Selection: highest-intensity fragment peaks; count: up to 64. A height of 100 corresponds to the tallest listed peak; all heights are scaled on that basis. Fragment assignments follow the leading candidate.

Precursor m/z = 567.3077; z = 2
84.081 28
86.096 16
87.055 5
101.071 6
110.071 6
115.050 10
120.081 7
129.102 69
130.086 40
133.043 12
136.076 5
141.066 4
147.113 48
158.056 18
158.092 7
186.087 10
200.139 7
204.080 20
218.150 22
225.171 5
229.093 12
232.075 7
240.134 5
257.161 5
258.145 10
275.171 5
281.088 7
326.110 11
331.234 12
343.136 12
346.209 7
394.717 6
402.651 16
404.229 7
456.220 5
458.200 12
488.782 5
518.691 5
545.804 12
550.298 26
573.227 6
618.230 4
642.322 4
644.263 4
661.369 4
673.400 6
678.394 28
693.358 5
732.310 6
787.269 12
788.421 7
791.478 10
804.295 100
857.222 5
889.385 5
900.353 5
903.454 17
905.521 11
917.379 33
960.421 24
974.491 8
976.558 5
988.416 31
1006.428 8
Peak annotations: 129.10 (y1-H2O) | 147.11 (y1) | 130.09 (y1-NH3) | 678.39 (y6) | 84.08 (immonium K-NH3) | 550.30 (y5) | 86.10 (immonium L/I) | 905.52 (y8) | 791.48 (y7) | 258.15 (y2-NH3) | 120.08 (immonium F) | 346.21 (y3) | 404.23 (int(KGFA)) | 101.07 (immonium Q) | 257.16 (y2-H2O) | 275.17 (y2) | 488.78 (y9 2+) | 976.56 (y9) | 87.06 (immonium N) | 661.37 (y6-NH3)
Putative peptide: [Acetyl]-N[Deamidated]ANIKGFAQK, probability 65% / [Acetyl]-NANIKGFAQK picked at isotope +1, probability 25%
A deamidated peptide is hard to tell from a heavier isotope of the unmodified one.
Precursor neutral mass: 1132.601 Da

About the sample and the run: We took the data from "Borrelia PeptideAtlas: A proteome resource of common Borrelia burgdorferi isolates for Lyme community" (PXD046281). The sample originates from Borreliella burgdorferi. Recorded for this sample: run type: fraction series; strain: B31-5A4; extract: total proteome, high pH reversed-phase fractionation; fraction: fraction 9.